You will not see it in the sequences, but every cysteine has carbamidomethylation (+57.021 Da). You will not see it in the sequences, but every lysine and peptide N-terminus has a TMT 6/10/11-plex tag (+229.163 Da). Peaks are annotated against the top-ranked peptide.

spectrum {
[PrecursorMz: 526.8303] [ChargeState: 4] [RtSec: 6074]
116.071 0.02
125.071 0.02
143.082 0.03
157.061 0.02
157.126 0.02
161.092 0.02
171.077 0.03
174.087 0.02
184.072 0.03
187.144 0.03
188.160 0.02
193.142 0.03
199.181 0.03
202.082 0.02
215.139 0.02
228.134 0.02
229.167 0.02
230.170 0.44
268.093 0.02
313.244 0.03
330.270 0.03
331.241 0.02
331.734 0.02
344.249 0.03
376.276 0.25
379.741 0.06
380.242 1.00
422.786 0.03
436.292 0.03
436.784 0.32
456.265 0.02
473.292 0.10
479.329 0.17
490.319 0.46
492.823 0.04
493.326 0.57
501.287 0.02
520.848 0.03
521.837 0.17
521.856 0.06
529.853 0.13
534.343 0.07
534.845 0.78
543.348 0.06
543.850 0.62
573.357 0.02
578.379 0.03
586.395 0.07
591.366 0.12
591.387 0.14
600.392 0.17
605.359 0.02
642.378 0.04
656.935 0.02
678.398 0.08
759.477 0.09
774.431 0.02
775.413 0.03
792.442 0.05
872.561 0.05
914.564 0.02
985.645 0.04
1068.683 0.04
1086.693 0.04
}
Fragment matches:
- 174.087: internal NS-CO
- 184.072: internal NS-H2O
- 187.144: internal LT-CO
- 202.082: internal NS
- 215.139: internal LT
- 228.134: internal LN
- 230.170: intact tag
- 376.276: y1
- 380.242: b3++
- 436.784: b4++
- 473.292: y2-NH3
- 490.319: y2
- 493.326: b5++
- 534.845: b6-H2O++
- 543.850: b6++
- 573.357: y3-H2O
- 591.366: y3
- 591.387: b7-H2O++
- 600.392: b7++
- 656.935: b8++
- 678.398: y4
- 759.477: b3
- 774.431: y5-H2O
- 775.413: y5-NH3
- 792.442: y5
- 872.561: b4
- 985.645: b5
- 1068.683: b6-H2O
- 1086.693: b6
Top hit: KGDILTLLNSTNK
P(correct): 99%
Chemical formula: C85[13C]12H169N20[15N]3O27; Error: +2.3 ppm; Intensity explained: 79%; Protein: Spectrin alpha chain, non-erythrocytic 1 (SPTAN1, Q13813); Position in protein: 990-1002; Species: Homo sapiens

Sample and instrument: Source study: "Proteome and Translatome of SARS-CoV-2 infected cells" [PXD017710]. The biological source of the sample is Homo sapiens. Recorded for this sample: run type: fraction series; material: cells; fraction: 8. Protease for the digest: trypsin. Instrument: Q Exactive HF, HCD.